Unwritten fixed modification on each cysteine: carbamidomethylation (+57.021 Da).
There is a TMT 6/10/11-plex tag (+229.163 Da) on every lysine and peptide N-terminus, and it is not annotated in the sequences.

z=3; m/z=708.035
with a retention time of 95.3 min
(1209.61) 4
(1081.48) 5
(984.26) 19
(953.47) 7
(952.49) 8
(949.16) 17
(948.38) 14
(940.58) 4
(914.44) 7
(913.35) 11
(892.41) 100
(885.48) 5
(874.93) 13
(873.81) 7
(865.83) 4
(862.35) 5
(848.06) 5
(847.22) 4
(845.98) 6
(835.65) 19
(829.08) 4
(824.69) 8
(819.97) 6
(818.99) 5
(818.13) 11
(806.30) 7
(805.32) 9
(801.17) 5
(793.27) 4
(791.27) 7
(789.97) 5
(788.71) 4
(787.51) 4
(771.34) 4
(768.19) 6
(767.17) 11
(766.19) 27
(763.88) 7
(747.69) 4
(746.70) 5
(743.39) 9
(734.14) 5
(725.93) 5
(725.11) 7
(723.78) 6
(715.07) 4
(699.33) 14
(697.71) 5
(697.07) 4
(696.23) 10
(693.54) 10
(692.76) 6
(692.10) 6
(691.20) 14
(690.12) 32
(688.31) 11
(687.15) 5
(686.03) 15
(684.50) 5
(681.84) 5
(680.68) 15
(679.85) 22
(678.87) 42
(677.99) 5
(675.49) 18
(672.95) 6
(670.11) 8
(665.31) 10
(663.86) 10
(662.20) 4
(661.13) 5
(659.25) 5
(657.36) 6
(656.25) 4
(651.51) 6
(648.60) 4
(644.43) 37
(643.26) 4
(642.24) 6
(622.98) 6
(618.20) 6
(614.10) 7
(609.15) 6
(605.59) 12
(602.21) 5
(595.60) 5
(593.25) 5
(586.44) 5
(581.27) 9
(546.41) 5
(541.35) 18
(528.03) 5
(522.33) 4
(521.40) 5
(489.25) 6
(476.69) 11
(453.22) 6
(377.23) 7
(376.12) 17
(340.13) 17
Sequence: AGTFQAFEQFGQQLLAH [probable]
PTMs: only the fixed ones
Calculated monoisotopic mass: 2121.0846 Da
Intensity explained: 35%
Cleavages seen: 10 of 16
Source protein: Spectrin alpha chain, non-erythrocytic 1 (SPTAN1, A0A0B8RZ36)
Position in protein: 1372-1388
Protein's organism: Sus scrofa
Neutral mass: 2121.083 Da
Cleavage: one end was not made by the enzyme
Order not shown by the fragments: A1-A6, G11-Q12
Interpreted peaks: y3 (340.13), y4 (453.22), b8^2+ (541.35), y5 (581.27), b9^2+ (605.59), b10^2+ (678.87), y7 (766.19), y7 13C (767.17), b6 (805.32), b13^2+ (835.65), b14^2+ (892.41), y8 (913.35), y8 13C (914.44), b15^2+ (948.38), b7 (952.49), b7 13C (953.47), b16^2+ (984.26), b8 (1081.48), b9 (1209.61)

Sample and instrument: Species of origin: Sus scrofa domesticus. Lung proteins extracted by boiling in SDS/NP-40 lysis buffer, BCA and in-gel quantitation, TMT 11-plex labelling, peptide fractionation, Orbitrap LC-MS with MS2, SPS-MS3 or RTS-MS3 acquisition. Conditions of this sample: material: lung tissue; tmt mix: control and hydrogen sulfide inhalation lung samples; fraction: fraction 4. The digest was prepared with trypsin. MS/MS on Orbitrap Fusion Lumos, fragmentation by CID. Expect fragment mass errors of up to 0.5 m/z.